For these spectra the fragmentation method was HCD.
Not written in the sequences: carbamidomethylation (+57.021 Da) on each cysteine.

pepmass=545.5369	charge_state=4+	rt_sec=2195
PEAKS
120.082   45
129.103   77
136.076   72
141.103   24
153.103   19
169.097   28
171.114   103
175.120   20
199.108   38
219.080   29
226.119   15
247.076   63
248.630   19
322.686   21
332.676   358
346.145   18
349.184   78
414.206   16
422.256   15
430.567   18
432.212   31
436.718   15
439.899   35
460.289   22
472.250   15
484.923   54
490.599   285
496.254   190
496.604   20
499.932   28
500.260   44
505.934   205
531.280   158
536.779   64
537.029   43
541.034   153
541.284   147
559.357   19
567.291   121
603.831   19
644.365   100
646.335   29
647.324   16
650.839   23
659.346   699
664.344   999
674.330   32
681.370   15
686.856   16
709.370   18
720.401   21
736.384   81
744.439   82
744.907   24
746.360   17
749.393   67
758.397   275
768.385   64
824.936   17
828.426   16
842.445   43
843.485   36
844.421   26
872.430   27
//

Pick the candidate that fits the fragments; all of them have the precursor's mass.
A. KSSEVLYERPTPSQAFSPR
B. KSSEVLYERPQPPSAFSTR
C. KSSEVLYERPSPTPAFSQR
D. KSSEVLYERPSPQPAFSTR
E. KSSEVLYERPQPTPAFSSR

Result: E, KSSEVLYERPQPTPAFSSR. Matched b and y ion counts: 8 for A, 11 for B, 8 for C, 8 for D and 20 for E.

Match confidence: 99%
Fragment annotation: 664.344 -> y6; 659.346 -> b11^2+; 332.676 -> y6^2+; 758.397 -> b13^2+; 505.934 -> b13^3+; 496.254 -> y4; 531.280 -> b5; 541.034 -> precursor-18^4+; 541.284 -> precursor-17^4+; 567.291 -> y5; 644.365 -> b6; 349.184 -> y3; 136.076 -> immonium Y; 749.393 -> b13-18^2+; 768.385 -> y13^2+; 120.082 -> immonium F; 842.445 -> b15^2+; 199.108 -> b2-17; 439.899 -> b11^3+; 432.212 -> b4; 646.335 -> y6-18; 169.097 -> int(PA); 141.103 -> int(PA-28); 650.839 -> b11-17^2+; 322.686 -> b6^2+; 175.120 -> y1; 248.630 -> y4^2+; 824.936 -> y14^2+; 647.324 -> y6-17; 686.856 -> y12^2+; 472.250 -> b12^3+; 226.119 -> int(PQ)